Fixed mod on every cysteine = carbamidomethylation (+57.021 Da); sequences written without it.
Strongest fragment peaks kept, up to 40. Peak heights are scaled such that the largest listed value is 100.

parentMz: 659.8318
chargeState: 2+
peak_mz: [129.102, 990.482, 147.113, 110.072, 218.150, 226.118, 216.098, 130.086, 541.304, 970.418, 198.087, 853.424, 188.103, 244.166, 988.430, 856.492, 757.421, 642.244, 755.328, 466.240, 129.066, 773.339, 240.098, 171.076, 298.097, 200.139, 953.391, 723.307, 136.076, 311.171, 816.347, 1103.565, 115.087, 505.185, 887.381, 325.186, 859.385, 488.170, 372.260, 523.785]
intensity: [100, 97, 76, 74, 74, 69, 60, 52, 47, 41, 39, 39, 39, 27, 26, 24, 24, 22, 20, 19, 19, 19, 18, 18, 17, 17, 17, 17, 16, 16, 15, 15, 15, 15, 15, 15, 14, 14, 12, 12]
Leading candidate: NTIHCW(+3.99)ATIAK (90%)
Theoretical neutral mass: 1317.6500 Da | Matched intensity: 67% | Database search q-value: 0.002 | Species: Spodoptera frugiperda
Labelled peaks: 110.072 = Imm-H, 129.102 = y1-H2O, 130.086 = y1-NH3, 147.113 = y1, 188.103 = a2, 198.087 = b2-H2O, 200.139 = y2-H2O, 216.098 = b2, 218.150 = y2, 298.097 = internal-HC, 311.171 = b3-H2O, 466.240 = b4, 488.170 = internal-HCW(+3.99), 816.347 = b6, 853.424 = y7, 859.385 = a7, 887.381 = b7, 970.418 = b8-H2O, 988.430 = b8, 990.482 = y8, 1103.565 = y9

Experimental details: Species listed for the study: Spodoptera frugiperda and Trichoplusia ni. Conditions of this sample: strain: Sf21; material: cells; extract: tryptic peptides, high pH reversed-phase prefractionated; method: MaxQuant Andromeda peak list, HCD FTMS. Proteins were digested with trypsin. Fragments with a clear isotope pattern were recalculated as singly charged ions.